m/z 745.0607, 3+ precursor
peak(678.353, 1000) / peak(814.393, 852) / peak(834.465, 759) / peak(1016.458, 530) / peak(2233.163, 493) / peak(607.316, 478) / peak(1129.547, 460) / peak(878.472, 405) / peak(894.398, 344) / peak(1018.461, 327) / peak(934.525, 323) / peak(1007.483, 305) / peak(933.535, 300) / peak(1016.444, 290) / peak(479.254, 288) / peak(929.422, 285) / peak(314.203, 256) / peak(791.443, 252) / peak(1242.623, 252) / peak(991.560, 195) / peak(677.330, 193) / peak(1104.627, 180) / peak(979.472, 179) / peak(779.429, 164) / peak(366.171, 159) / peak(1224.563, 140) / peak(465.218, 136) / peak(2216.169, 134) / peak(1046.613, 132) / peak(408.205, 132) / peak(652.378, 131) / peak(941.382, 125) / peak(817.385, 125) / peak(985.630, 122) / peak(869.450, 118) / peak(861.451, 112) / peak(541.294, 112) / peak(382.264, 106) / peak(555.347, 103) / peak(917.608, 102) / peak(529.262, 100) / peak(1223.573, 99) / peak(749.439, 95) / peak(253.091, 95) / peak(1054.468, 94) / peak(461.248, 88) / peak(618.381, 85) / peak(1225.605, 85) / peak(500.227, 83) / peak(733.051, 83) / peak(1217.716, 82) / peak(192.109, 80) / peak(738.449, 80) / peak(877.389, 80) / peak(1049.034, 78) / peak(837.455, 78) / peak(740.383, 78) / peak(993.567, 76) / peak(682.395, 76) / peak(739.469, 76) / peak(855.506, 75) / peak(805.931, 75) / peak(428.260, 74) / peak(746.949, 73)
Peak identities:
- 677.330: y5
- 814.393: y6
- 929.422: y7
- 465.218: y7 2+
- 1016.458: y8
- 1129.547: y9
- 1242.623: y10
- 934.525: y16 2+
- 253.091: b2
- 366.171: b3
- 479.254: b4
- 607.316: b5
- 678.353: b6
- 791.443: b7
- 878.472: b8
- 991.560: b9
- 1104.627: b10
- 1217.716: b11
- 500.227: y8-NH3 2+
- 1225.605: y10-NH3
- 869.450: y15-NH3 2+
- 461.248: b4-H2O
- 861.451: b8-NH3
- 2233.163: precursor
Proposed sequence: HDIIQALSLLLSDHQTLC[+57.0215]R
Estimated probability: 0.99
Mods: carbamidomethylation on C18
Chemical formula: C96H161N29O30S
Precursor mass error: -3.7 ppm
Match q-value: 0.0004
From protein: Radial spoke head 14 homolog (Rsph14, Q9D3W1)
Residues: 107-125
Organism: Mus musculus
Observed mass: 2232.160 Da

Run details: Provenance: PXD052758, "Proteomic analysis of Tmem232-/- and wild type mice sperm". Organism(s): Mus musculus. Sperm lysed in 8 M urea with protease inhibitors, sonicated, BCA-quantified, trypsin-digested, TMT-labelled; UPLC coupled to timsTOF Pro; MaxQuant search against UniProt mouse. The sample: material: sperm from caudal epididymis; time: 8 weeks old; multiplexed genotypes: Tmem232 knockout and wild type. Cleaved with trypsin. The instrument used was timsTOF Pro. Fragment m/z values are singly charged equivalents where a charge could be assigned, and as recorded otherwise.